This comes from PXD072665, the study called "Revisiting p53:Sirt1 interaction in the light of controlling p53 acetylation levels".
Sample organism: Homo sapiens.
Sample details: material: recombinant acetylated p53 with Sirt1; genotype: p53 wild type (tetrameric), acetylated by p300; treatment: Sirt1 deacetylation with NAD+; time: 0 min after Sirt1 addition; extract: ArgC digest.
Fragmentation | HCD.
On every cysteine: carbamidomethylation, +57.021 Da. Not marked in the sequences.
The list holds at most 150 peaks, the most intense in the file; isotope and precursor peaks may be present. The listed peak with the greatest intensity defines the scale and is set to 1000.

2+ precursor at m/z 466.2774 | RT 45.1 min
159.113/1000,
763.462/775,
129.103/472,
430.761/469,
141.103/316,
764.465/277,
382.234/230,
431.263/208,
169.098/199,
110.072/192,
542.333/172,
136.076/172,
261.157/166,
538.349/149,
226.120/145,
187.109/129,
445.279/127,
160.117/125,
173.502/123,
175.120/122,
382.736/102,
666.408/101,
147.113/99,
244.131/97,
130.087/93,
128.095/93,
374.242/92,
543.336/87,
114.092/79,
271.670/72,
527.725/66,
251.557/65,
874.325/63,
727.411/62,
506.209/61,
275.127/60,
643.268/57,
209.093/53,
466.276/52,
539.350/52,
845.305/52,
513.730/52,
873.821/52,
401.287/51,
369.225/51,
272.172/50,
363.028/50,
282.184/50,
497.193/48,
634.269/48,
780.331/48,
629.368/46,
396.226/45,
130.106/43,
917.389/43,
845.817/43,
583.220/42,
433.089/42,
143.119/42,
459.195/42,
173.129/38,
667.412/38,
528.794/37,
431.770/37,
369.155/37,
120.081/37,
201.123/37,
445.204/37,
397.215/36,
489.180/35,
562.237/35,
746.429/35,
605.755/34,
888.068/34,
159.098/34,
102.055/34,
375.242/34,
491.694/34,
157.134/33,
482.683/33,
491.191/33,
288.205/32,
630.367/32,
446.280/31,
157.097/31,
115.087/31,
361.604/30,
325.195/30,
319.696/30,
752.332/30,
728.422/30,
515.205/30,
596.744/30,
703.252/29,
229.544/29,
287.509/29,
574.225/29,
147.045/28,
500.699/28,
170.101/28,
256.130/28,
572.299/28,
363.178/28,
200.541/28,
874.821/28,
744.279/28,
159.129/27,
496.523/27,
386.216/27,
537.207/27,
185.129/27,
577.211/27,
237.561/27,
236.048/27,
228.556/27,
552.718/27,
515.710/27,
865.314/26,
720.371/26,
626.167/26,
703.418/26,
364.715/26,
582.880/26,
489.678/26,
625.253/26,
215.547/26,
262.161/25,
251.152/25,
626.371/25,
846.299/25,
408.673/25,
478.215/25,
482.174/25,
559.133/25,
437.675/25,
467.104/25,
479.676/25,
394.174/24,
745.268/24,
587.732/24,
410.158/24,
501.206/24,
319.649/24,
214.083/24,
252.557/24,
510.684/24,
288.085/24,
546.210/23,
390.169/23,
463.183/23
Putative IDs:
  APPQHLIR - 0.99
PTMs: none
Molecular formula: C42H70N14O10
Theoretical neutral mass: 930.5399 Da
Intensity explained: 33%
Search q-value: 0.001
From protein: Cellular tumor antigen p53 (TP53, P04637)
Protein positions: 189-196
Protein's organism: Homo sapiens
Measured neutral mass: 930.540 Da
Peptide ends: one end was not made by the enzyme
Ions assigned: 175.120 (y1+); 288.205 (y2+); 401.287 (y3+); 538.349 (y4+); 666.408 (y5+); 763.462 (y6+); 382.234 (y6++); 430.761 (y7++); 169.098 (b2+); 325.195 (y5-NH3++); 746.429 (y6-NH3+); 141.103 (a2+); 466.276 (precursor++); 363.178 (internal PQH); 110.072 (imm(H)); 170.101 (b2+ M+1); 382.736 (y6++ M+1); 431.263 (y7++ M+1); 539.350 (y4+ M+1); 667.412 (y5+ M+1); 764.465 (y6+ M+1)